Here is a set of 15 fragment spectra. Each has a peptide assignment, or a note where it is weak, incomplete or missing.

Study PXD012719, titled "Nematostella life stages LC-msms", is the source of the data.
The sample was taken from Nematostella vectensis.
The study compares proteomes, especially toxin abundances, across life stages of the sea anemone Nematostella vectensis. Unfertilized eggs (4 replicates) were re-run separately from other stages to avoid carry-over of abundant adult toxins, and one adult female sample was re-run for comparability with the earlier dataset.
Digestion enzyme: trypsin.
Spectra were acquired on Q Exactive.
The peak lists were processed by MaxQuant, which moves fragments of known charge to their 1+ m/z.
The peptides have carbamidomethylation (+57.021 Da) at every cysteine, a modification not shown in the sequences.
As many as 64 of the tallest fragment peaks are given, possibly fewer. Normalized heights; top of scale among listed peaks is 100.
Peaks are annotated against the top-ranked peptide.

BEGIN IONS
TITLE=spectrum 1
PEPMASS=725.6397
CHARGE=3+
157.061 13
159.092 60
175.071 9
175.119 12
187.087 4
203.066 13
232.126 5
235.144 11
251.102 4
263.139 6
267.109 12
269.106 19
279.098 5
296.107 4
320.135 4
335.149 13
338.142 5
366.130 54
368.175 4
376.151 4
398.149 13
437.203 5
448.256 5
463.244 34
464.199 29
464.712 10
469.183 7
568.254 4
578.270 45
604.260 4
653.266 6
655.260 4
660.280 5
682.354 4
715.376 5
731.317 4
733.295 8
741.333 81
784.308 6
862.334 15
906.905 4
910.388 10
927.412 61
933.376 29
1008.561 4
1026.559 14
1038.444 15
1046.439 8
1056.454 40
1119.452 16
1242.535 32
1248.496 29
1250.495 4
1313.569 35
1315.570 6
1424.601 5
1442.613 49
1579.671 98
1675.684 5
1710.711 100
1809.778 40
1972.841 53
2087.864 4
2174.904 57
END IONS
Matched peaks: {"159.092": "imm(W)", "175.071": "a2", "175.119": "y1", "203.066": "b2", "232.126": "y3^2", "235.144": "int(YV-CO)", "251.102": "int(DY-CO)", "263.139": "int(YV)", "267.109": "int(HE)", "269.106": "int(MH)", "279.098": "int(DY)", "335.149": "y2", "366.130": "b3", "368.175": "int(VMH)", "398.149": "int(MHE)", "463.244": "y3", "469.183": "int(MHEA)", "578.270": "y4", "733.295": "b6", "741.333": "y5", "862.334": "b7", "910.388": "y6-NH3", "927.412": "y6", "933.376": "b8", "1038.444": "y7-H2O", "1056.454": "y7", "1119.452": "b9", "1242.535": "y8", "1248.496": "b10", "1313.569": "y9", "1424.601": "y10-H2O", "1442.613": "y10", "1579.671": "y11", "1710.711": "y12", "1809.778": "y13", "1972.841": "y14", "2087.864": "y15", "2174.904": "p"}
Match: SDYVMHEAWEWYDKCR
Reliability: very strong
Matched intensity: 87%

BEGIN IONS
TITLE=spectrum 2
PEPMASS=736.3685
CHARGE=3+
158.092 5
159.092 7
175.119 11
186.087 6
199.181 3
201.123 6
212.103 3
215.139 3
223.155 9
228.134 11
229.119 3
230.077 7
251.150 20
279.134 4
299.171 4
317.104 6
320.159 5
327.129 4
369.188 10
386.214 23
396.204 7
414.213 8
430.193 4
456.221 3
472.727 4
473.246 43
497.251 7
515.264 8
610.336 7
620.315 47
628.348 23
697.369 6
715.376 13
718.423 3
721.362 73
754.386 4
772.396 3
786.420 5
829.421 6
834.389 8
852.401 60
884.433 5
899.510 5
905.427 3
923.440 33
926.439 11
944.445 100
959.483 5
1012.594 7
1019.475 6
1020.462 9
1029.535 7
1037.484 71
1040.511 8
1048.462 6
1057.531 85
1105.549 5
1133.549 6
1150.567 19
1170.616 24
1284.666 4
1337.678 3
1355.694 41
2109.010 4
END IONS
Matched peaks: {"158.092": "y1-NH3", "175.119": "y1", "186.087": "int(NA)", "201.123": "int(LS)", "212.103": "int(PN)", "215.139": "int(TL)", "223.155": "a2", "228.134": "int(IN)", "229.119": "int(DI)", "230.077": "int(GGD)", "251.150": "b2", "299.171": "int(INA)", "369.188": "y3-NH3", "386.214": "y3", "396.204": "b3-H2O", "414.213": "b3", "456.221": "y4-NH3", "472.727": "b9^2", "473.246": "y4", "497.251": "b4-H2O", "515.264": "b4", "610.336": "b5-H2O", "620.315": "y5", "628.348": "b5", "697.369": "b6-H2O", "715.376": "b6", "721.362": "y6", "754.386": "b7-H2O", "772.396": "b7", "829.421": "b8", "834.389": "y7-H2O", "852.401": "y7", "905.427": "y8-H2O", "923.440": "y8", "926.439": "b9-H2O", "944.445": "b9", "1019.475": "y9-H2O", "1020.462": "y9-NH3", "1029.535": "a10", "1037.484": "y9", "1057.531": "b10", "1133.549": "y10-NH3", "1150.567": "y10", "1170.616": "b11", "1284.666": "b12", "1337.678": "b13-H2O", "1355.694": "b13"}
Match: HLYTLSGGDIINAMTFSPNR
Reliability: very strong
Matched intensity: 91%

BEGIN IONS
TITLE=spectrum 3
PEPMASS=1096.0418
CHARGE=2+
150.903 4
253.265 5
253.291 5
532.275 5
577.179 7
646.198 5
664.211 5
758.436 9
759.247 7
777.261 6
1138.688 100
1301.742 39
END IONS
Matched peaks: {"532.275": "y4", "758.436": "y6", "759.247": "b8-H2O", "777.261": "b8", "1138.688": "y10", "1301.742": "y11"}
Match: [Acetyl]-ASSDGDDSLYPIAVLIDELR
Reliability: strong
Matched intensity: 84%

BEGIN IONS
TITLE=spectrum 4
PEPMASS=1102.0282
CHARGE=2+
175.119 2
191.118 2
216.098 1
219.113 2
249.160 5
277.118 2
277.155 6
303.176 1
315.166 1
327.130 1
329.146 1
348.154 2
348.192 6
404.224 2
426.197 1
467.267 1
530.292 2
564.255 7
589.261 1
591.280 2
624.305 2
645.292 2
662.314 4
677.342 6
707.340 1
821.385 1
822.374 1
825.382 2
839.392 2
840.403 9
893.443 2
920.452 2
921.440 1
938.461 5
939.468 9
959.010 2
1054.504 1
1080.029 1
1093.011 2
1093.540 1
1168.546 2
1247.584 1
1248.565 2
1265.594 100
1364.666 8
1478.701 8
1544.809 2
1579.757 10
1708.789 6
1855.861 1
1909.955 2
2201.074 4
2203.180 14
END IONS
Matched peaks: {"175.119": "y1", "191.118": "int(AF-CO)", "216.098": "int(TN)", "219.113": "int(AF)", "249.160": "a2", "277.118": "int(FE)", "277.155": "b2", "303.176": "y2", "315.166": "int(TNV)", "327.130": "int(PND)", "329.146": "int(NDV)", "348.154": "int(AFE)", "348.192": "b3", "404.224": "y3", "426.197": "int(VPND)", "564.255": "y4", "589.261": "int(PNDVY)", "624.305": "b5", "677.342": "y5", "707.340": "b6-H2O", "821.385": "b7-H2O", "822.374": "b7-NH3", "839.392": "b7", "840.403": "y6", "920.452": "b8-H2O", "921.440": "b8-NH3", "938.461": "b8", "939.468": "y7", "1054.504": "y8", "1093.011": "p-H2O^2", "1168.546": "y9", "1247.584": "y10-H2O", "1248.565": "y10-NH3", "1265.594": "y10", "1364.666": "y11", "1478.701": "y12", "1579.757": "y13", "1708.789": "y14", "1855.861": "y15"}
Match: YIAFETNVPNDVYICTQR
Reliability: very strong
Matched intensity: 85%

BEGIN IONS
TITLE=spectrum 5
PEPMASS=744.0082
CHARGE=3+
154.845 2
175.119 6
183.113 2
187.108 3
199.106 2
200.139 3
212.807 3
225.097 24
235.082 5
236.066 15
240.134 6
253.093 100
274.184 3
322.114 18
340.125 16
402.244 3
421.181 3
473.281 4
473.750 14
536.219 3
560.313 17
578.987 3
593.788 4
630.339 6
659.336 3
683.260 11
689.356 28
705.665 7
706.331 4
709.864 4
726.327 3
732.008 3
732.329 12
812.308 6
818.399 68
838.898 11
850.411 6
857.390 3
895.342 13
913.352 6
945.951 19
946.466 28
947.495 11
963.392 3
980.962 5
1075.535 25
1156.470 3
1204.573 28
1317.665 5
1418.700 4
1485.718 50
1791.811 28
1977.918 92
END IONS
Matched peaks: {"175.119": "y1", "187.108": "int(SV)", "225.097": "a2", "235.082": "b2-H2O", "253.093": "b2", "322.114": "b3-H2O", "340.125": "b3", "402.244": "y3", "421.181": "b4-H2O", "473.281": "y4", "473.750": "y8^2", "560.313": "y5", "593.788": "y10-H2O^2", "659.336": "y11^2", "683.260": "b6", "689.356": "y6", "705.665": "y18^3", "709.864": "y12^2", "812.308": "b7", "818.399": "y7", "838.898": "y14^2", "895.342": "b8-H2O", "913.352": "b8", "945.951": "y16^2", "963.392": "b17-NH3^2", "980.962": "y17-NH3^2", "1075.535": "y9", "1204.573": "y10", "1317.665": "y11", "1418.700": "y12", "1791.811": "y15", "1977.918": "y17"}
Match: DHSVDEETIEEKEESANIR
Reliability: very strong
Matched intensity: 77%

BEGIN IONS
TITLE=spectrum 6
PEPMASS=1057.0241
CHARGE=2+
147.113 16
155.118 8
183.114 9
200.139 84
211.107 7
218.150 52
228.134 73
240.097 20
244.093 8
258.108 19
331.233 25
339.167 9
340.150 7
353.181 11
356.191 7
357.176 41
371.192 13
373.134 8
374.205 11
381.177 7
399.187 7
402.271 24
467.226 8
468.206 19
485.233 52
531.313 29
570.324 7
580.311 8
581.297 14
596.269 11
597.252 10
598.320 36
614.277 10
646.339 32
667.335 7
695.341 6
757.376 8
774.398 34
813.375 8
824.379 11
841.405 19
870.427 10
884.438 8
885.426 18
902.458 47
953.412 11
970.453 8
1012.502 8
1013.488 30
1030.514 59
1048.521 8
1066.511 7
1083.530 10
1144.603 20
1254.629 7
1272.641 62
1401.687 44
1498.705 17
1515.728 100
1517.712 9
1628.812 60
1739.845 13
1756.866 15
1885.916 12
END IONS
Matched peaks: {"147.113": "y1", "200.139": "a2", "211.107": "b2-NH3", "218.150": "y2", "228.134": "b2", "240.097": "int(EQ-H2O)", "244.093": "int(NE)", "258.108": "int(EQ)", "331.233": "y3", "339.167": "b3-H2O", "340.150": "b3-NH3", "353.181": "int(IEQ-H2O)", "356.191": "int(QLN)", "357.176": "b3", "371.192": "int(IEQ)", "373.134": "int(NEE)", "402.271": "y4", "467.226": "b4-H2O", "468.206": "b4-NH3", "485.233": "b4", "531.313": "y5", "570.324": "a5", "580.311": "b5-H2O", "581.297": "b5-NH3", "598.320": "b5", "646.339": "y6", "695.341": "b6-NH3", "757.376": "y7-NH3", "774.398": "y7", "824.379": "b7-NH3", "841.405": "b7", "870.427": "y15-NH3^2", "885.426": "y8-NH3", "902.458": "y8", "953.412": "b8-NH3", "970.453": "b8", "1012.502": "y9-H2O", "1013.488": "y9-NH3", "1030.514": "y9", "1066.511": "b9-NH3", "1083.530": "b9", "1254.629": "y11-H2O", "1272.641": "y11", "1401.687": "y12", "1498.705": "y13-NH3", "1515.728": "y13", "1628.812": "y14", "1739.845": "y15-NH3", "1756.866": "y15", "1885.916": "y16"}
Match: NIEQLNEELQQQDEAIAK
Reliability: very strong
Matched intensity: 90%

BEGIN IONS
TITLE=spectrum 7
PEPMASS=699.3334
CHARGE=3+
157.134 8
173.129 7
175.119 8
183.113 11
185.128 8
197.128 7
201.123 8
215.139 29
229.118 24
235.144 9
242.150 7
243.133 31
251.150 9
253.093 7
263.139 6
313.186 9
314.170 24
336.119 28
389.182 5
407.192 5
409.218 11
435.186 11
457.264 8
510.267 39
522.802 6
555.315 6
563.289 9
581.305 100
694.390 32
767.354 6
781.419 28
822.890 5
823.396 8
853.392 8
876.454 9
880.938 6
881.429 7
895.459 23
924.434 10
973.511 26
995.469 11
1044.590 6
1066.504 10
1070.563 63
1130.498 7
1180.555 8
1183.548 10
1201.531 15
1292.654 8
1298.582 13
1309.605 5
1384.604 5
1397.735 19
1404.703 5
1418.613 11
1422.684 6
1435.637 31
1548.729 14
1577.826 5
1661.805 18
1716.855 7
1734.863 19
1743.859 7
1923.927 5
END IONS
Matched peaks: {"157.134": "int(LA-CO)", "173.129": "int(SL-CO)", "175.119": "y1", "183.113": "int(SL-H2O)", "185.128": "int(LA)", "201.123": "int(SL)", "235.144": "int(YV-CO)", "251.150": "int(LH)", "253.093": "int(HD)", "263.139": "int(YV)", "336.119": "b3", "407.192": "a4", "409.218": "y3", "435.186": "b4", "510.267": "y4", "563.289": "y5-H2O", "581.305": "y5", "694.390": "y6", "781.419": "y7", "822.890": "y15-NH3^2", "823.396": "y15-NH3^2 isotope", "880.938": "y16^2", "895.459": "y8", "1130.498": "b10", "1183.548": "y11", "1201.531": "b11", "1298.582": "y12", "1384.604": "b13-H2O", "1418.613": "y13-NH3", "1435.637": "y13", "1548.729": "y14", "1661.805": "y15", "1743.859": "y16-NH3", "1923.927": "y17"}
Match: GDYVILHDCGANSLATFSR
Reliability: very strong
Matched intensity: 57%

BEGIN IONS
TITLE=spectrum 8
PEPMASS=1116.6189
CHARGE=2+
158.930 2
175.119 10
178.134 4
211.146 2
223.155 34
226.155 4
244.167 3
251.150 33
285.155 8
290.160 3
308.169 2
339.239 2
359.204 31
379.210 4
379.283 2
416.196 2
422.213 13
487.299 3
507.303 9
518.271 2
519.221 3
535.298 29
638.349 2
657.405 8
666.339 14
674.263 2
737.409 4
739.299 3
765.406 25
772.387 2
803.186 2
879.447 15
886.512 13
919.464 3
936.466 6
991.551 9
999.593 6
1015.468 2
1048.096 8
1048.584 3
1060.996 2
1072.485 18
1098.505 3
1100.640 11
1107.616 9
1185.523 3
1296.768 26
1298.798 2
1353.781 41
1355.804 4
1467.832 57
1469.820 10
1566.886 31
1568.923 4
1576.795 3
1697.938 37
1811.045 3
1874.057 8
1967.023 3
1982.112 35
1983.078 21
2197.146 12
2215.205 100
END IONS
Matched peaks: {"175.119": "y1", "223.155": "a2", "226.155": "int(KP)", "251.150": "b2", "285.155": "int(IGN)", "290.160": "b3-H2O", "308.169": "b3", "339.239": "int(LKP)", "359.204": "y3", "416.196": "int(GNIM)", "422.213": "b4", "487.299": "y4", "507.303": "a5", "518.271": "b5-NH3", "535.298": "b5", "638.349": "a6", "657.405": "y6", "666.339": "b6", "737.409": "a7", "765.406": "b7", "879.447": "b8", "886.512": "y9", "936.466": "b9", "991.551": "y20^2", "999.593": "y10", "1048.096": "y21^2", "1100.640": "y11", "1107.616": "p-H2O^2", "1296.768": "y13", "1353.781": "y14", "1467.832": "y15", "1566.886": "y16", "1697.938": "y17", "1811.045": "y18", "1874.057": "b19", "1982.112": "y20"}
Match: HIGNIMVNGPVTLGATGLKPSR
Reliability: very strong
Matched intensity: 72%

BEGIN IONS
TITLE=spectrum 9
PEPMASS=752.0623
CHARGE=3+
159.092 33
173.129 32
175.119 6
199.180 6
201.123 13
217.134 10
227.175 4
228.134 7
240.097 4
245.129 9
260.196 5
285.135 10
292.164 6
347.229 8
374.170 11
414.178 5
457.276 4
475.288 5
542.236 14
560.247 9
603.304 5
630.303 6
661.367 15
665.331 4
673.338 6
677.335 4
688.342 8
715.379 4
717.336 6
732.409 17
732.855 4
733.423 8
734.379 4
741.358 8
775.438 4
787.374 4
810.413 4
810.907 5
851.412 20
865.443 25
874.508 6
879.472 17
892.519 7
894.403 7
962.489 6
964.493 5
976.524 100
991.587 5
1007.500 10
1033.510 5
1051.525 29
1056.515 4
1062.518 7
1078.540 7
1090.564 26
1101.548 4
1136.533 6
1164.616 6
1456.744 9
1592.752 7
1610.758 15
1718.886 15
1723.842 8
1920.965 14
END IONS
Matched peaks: {"159.092": "imm(W)", "173.129": "a2", "201.123": "b2", "217.134": "int(PF-CO)", "228.134": "int(LN)", "245.129": "int(PF)", "260.196": "y2", "292.164": "int(YK)", "347.229": "y3", "374.170": "int(PFE)", "457.276": "y4-H2O", "475.288": "y4", "560.247": "int(PFEW)", "630.303": "int(PFAWQ)", "661.367": "y5", "673.338": "int(PFEWL)", "715.379": "y6-NH3", "717.336": "int(PFAWQS)", "732.409": "y6", "787.374": "int(PFEWLN)", "865.443": "b7", "879.472": "y7", "976.524": "y8", "1033.510": "b8-H2O", "1051.525": "b8", "1090.564": "y9", "1164.616": "b9"}
Match: SIYKPFEWLNPFAWQSIK
Reliability: very strong
Matched intensity: 61%

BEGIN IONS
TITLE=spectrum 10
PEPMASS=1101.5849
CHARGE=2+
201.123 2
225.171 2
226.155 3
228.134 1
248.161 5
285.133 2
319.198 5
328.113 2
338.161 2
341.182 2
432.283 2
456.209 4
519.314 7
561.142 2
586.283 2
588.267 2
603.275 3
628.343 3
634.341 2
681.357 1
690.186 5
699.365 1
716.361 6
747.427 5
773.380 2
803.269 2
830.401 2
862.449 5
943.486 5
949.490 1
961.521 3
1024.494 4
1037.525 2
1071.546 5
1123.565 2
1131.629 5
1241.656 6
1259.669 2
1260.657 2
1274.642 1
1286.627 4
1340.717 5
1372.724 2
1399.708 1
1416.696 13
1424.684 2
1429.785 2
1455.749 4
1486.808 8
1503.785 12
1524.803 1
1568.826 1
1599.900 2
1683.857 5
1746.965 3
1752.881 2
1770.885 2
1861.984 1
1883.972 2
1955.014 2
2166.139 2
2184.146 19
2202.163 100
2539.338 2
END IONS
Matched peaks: {"226.155": "b2", "228.134": "int(LGG)", "248.161": "y2", "319.198": "y3", "328.113": "int(PDD)", "341.182": "b3", "432.283": "y4", "456.209": "b4", "519.314": "y5", "588.267": "int(PDDFL)", "603.275": "b5", "634.341": "y6", "716.361": "b6", "747.427": "y7", "773.380": "b7", "830.401": "b8", "862.449": "y8", "943.486": "b9", "961.521": "y9", "1037.525": "y20^2", "1071.546": "b10", "1131.629": "y11", "1241.656": "b12", "1259.669": "y12", "1340.717": "b13", "1429.785": "y14", "1455.749": "b14", "1486.808": "y15", "1568.826": "b15", "1599.900": "y16", "1683.857": "b16", "1746.965": "y17", "1752.881": "b17-H2O", "1770.885": "b17", "1861.984": "y18", "1883.972": "b18", "1955.014": "b19", "2202.163": "p"}
Match: KPDDFLGGLQGLVDLDSLATK
Reliability: very strong
Matched intensity: 71%

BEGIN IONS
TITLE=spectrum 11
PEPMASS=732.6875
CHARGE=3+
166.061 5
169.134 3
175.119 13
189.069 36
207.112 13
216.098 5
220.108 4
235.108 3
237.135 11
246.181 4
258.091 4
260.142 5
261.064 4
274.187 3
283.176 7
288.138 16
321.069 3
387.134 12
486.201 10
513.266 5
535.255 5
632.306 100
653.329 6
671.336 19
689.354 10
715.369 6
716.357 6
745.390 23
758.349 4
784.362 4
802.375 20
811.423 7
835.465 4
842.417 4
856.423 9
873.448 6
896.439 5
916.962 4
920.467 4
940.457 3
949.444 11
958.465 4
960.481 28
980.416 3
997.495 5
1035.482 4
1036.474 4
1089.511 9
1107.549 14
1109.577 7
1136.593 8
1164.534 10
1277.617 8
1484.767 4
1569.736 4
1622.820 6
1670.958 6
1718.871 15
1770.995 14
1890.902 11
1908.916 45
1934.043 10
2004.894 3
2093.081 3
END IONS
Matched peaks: {"189.069": "b2", "207.112": "int(FS-CO)", "216.098": "int(SQ)", "235.108": "int(FS)", "246.181": "y2", "258.091": "int(PC)", "260.142": "a3", "283.176": "int(PGK)", "288.138": "b3", "387.134": "int(PCE)", "486.201": "int(PCEV)", "513.266": "int(PGKTE)", "535.255": "y4", "632.306": "y5", "745.390": "y6", "856.423": "y7-NH3", "873.448": "y7", "940.457": "b10-H2O", "958.465": "b10", "960.481": "y8", "1089.511": "b11", "1107.549": "y9", "1890.902": "y17-H2O", "1908.916": "y17"}
Match: MGVPGKTEGTMFSQIPCEVK
Reliability: very strong
Matched intensity: 58%

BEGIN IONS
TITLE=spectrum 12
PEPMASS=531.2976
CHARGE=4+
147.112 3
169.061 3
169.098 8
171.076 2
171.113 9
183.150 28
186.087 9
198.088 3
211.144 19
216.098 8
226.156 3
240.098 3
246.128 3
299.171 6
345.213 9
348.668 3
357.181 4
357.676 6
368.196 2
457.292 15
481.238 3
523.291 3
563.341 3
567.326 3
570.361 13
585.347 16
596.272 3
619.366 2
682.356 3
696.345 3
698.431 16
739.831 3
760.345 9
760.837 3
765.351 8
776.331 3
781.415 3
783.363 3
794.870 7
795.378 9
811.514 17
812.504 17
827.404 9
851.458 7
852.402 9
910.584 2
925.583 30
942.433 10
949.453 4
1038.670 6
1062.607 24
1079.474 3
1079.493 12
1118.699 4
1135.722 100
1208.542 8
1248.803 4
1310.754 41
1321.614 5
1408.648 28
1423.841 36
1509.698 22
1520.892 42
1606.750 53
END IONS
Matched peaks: {"147.112": "y1", "240.098": "b2-NH3", "345.213": "y3", "481.238": "b4-H2O", "570.361": "y5", "596.272": "b5-NH3", "812.504": "y7", "925.583": "y8", "1038.670": "y9", "1118.699": "y10-NH3", "1135.722": "y10", "1248.803": "y11"}
Match: QQLENTCLPILNKPKPTK
Reliability: strong
Matched intensity: 26%

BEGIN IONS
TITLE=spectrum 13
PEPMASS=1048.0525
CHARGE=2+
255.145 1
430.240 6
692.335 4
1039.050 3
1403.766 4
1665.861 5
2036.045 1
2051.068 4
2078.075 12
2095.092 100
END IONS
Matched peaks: {"255.145": "y2-NH3", "430.240": "y4", "692.335": "y6", "1039.050": "p-H2O^2", "1403.766": "b13", "1665.861": "b15", "2095.092": "p"}
Match: RPFGISTLIVGFDFDGTPR
Reliability: weak

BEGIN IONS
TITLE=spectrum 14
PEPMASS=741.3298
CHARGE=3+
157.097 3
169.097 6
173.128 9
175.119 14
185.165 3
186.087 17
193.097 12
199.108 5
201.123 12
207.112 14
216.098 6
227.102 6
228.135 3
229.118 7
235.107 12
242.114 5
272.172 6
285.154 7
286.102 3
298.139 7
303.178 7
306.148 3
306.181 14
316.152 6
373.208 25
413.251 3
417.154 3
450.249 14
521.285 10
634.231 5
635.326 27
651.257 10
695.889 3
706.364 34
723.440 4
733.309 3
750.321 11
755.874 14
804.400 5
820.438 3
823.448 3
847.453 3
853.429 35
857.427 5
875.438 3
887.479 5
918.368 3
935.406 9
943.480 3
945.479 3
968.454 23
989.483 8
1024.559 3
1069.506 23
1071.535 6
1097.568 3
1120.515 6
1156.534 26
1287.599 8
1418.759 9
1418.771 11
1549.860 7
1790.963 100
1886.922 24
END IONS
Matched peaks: {"157.097": "int(VG)", "175.119": "y1", "186.087": "int(NA)", "207.112": "a2", "228.135": "int(AVG)", "235.107": "b2", "285.154": "int(NAV)", "303.178": "y2", "306.148": "b3", "417.154": "int(AACN)", "450.249": "y3", "521.285": "y4", "634.231": "b6-NH3", "635.326": "y5", "651.257": "b6", "706.364": "y6", "733.309": "b7-NH3", "750.321": "b7", "853.429": "y7", "918.368": "b9-NH3", "935.406": "b9", "968.454": "y8", "1069.506": "y9", "1156.534": "y10", "1287.599": "y11"}
Match: YAACNAVGQMSTDFANAFQR
Reliability: very strong
Matched intensity: 47%

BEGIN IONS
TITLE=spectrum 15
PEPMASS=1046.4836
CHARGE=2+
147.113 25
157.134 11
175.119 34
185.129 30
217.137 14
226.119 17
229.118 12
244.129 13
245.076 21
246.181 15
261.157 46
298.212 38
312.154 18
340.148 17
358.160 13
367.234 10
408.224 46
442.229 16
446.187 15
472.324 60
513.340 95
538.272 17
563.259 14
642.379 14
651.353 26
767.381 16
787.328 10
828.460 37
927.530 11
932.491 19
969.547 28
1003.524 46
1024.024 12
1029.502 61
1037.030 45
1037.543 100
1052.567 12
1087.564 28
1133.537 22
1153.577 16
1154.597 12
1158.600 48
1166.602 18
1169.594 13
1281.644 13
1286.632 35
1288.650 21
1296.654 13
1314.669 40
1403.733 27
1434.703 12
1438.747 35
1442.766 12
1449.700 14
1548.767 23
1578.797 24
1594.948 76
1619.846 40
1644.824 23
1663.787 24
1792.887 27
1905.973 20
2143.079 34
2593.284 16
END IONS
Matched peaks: {"147.113": "y1", "245.076": "b2", "246.181": "y2", "340.148": "b3-H2O", "358.160": "b3", "367.234": "int(PAVV)", "446.187": "int(CVW)", "513.340": "y5", "642.379": "y6", "787.328": "b7-H2O", "828.460": "y7", "927.530": "y8", "1087.564": "y9", "1158.600": "y10", "1434.703": "y12", "1548.767": "y13", "1663.787": "y14"}
Match: EDIADNFEACVWEPAVVK
Reliability: very strong
Matched intensity: 24%